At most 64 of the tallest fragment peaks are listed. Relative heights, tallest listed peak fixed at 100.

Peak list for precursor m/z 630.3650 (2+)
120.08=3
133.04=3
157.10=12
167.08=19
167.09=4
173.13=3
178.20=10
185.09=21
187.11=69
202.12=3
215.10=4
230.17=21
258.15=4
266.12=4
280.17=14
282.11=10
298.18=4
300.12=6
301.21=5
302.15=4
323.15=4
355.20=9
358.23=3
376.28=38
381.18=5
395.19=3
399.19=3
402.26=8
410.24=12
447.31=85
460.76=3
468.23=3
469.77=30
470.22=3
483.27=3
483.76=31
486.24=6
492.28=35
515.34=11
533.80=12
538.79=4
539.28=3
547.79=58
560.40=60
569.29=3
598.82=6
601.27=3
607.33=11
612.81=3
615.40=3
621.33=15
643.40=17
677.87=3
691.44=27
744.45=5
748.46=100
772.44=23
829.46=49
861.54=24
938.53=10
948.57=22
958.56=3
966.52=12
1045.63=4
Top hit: VDPSLGMIAK(tmt)
Posterior probability: 99%
Theoretical neutral mass: 1258.7158 Da; Error: -0.3 ppm; Share of listed intensity explained: 58%; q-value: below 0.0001
Marked peaks: internal PS-CO = 157.10 | internal PS-H2O = 167.08 | internal PS = 185.09 | a2 = 187.11 | b2 = 215.10 | whole tag = 230.17 | internal SLG = 258.15 | internal PSL-H2O = 280.17 | internal DPS-H2O = 282.11 | internal PSL = 298.18 | internal DPS = 300.12 | internal LGM = 302.15 | internal PSLG = 355.20 | y1 = 376.28 | b4-H2O = 381.18 | b4 = 399.19 | y2 = 447.31 | internal PSLGM = 486.24 | y3 = 560.40 | b6 = 569.29 | y4 = 691.44 | y5 = 748.46 | y6 = 861.54 | y7 = 948.57 | y8 = 1045.63

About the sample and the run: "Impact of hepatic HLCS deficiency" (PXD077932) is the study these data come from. The origin of the sample is Mus musculus. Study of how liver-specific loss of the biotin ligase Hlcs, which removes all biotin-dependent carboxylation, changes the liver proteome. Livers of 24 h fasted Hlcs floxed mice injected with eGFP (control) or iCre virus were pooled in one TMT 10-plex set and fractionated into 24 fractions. Digestion enzyme: trypsin. MS/MS on Orbitrap Fusion Lumos, fragmentation by HCD.